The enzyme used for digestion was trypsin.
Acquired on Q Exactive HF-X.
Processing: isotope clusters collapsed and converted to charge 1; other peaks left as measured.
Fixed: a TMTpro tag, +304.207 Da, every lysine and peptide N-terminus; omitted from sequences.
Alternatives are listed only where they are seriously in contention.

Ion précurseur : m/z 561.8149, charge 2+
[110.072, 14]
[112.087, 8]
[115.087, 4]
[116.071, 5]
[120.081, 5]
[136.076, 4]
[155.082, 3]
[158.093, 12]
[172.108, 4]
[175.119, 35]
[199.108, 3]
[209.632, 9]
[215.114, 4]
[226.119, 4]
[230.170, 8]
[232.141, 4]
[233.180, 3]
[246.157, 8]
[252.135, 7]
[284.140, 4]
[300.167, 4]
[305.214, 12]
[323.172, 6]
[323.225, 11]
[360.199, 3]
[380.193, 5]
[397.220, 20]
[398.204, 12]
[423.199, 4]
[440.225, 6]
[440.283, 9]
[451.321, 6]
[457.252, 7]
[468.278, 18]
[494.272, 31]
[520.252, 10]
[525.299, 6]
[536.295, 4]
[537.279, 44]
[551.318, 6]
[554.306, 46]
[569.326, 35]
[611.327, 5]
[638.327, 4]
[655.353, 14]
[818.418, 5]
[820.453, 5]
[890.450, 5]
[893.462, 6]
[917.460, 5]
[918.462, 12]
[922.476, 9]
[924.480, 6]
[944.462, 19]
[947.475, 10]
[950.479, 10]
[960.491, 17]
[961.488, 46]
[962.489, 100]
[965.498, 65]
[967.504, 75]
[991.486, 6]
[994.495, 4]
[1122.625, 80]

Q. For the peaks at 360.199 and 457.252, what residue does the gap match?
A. The spacing comes out at 97.053. That corresponds to proline (P), residue mass 97.053.

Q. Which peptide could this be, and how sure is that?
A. YTPPGAGR 0.99

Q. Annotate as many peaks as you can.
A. 175.119 [y1+]; 232.141 [y2+]; 360.199 [y4+]; 457.252 [y5+]; 554.306 [y6+]; 655.353 [y7+]; 468.278 [b1+]; 569.326 [b2+]; 820.453 [b5+]; 158.093 [y1-NH3+]; 215.114 [y2-NH3+]; 440.225 [y5-NH3+]; 537.279 [y6-NH3+]; 638.327 [y7-NH3+]; 551.318 [b2-H2O+]; 440.283 [a1+]; 1122.625 [parent+]; 226.119 [int PGA]; 252.135 [int PPG]; 323.172 [int PPGA]; 380.193 [int PPGAG]; 112.087 [immonium R-NH3]; 136.076 [immonium Y]; 305.214 [intact tag]

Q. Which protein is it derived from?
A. Filamin-C (FLNC, Q14315), residues 833 to 840.

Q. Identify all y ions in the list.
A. y1, y2, y4, y5, y6 and y7.